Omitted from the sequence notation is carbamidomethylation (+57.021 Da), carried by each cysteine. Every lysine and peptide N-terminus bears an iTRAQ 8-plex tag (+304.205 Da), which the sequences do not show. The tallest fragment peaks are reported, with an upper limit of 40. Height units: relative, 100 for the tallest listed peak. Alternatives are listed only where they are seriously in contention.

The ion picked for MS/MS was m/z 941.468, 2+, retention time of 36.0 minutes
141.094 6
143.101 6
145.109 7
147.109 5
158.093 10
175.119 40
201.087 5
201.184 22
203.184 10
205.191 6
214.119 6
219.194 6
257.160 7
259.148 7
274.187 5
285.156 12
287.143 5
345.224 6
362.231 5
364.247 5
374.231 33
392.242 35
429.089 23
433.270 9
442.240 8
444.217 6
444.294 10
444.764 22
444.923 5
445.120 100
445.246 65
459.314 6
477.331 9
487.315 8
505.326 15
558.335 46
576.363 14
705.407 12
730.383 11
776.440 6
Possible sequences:
  SLAEACSEGDVNAVR (99%)
PTMs: only the fixed ones | Matched intensity: 40% | Cleavages seen: 10 of 14 | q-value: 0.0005 | Residues the ladder does not order: C6-E8, G9-D10, V11-N12
Ion assignments: 558.34 -> y5, 175.12 -> y1, 392.24 -> b1, 505.33 -> b2, 576.36 -> b3, 705.41 -> b4, 285.16 -> internal-VNA, 730.38 -> y7, 158.09 -> y1-NH3, 477.33 -> a2, 487.32 -> b2-H2O, 442.24 -> y4-NH3, 257.16 -> y2-NH3, 776.44 -> b5, 345.22 -> y3, 364.25 -> a1, 274.19 -> y2

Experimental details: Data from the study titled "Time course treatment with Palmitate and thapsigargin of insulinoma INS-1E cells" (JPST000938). The biological source of the sample is Rattus rattus. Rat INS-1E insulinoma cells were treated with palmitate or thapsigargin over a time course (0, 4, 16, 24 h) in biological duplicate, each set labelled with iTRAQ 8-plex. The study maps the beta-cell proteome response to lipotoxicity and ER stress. Sample details: material: INS-1E insulinoma cells; strain: INS-1E. Proteins were cut into peptides with trypsin. Spectra from LTQ Orbitrap Velos, fragmentation method HCD.